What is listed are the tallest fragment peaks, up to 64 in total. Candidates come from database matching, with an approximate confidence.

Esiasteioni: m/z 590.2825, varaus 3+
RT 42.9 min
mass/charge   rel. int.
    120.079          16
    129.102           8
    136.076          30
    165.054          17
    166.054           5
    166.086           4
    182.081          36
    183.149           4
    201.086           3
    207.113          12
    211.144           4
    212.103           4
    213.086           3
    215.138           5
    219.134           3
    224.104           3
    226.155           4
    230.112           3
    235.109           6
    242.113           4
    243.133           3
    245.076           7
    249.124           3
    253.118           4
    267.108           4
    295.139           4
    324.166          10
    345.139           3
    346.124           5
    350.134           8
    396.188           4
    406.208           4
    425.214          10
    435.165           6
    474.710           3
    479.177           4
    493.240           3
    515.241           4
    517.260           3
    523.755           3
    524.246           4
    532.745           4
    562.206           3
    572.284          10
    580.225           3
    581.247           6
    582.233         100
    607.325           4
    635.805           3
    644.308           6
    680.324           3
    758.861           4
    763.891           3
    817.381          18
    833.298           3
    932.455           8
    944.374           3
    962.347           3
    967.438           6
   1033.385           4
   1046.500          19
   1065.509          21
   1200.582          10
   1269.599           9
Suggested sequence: HENKFYINPGSATGAY
How sure: 99%
Next best: none in contention
Theoretical neutral mass: 1767.8216 Da
Explained intensity: 35%
Bonds covered: 8 of 15
Protein: Vacuolar protein sorting-associated protein 29 (VPS29, Q9UBQ0)
Residues: 124-139
Measured neutral mass: 1767.826 Da
Residues the ladder does not order: H1-E2, N3-I7, A12-G14
Peak annotations: y1 at 182.081; imm Y at 136.076; b8 at 1046.500; imm F at 120.079; b10 at 1200.582; b9++ at 572.284; b11-H2O at 1269.599; b7 at 932.455; y2-H2O at 235.109; b11++ at 644.308; y2 at 253.118; int(ATG-H2O) at 212.103; int(PGS) at 242.113; b2 at 267.108; b14++ at 758.861; b8-NH3++ at 515.241; b8++ at 523.755; int(PGS-H2O) at 224.104; int(ATG) at 230.112

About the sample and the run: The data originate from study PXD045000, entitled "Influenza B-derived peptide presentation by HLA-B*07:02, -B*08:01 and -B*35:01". Organism of origin: Homo sapiens. Conditions of this sample: strain: C1R.B*35:01; material: B-lymphoblastoid cells; genotype: transfected with HLA-B*35:01; treatment: uninfected; extract: HLA class I peptides immunopurified with W6/32 antibody; fraction: pool 7. A protease was not used on the sample before the peptides were measured. Tandem mass spectra were obtained on Q Exactive.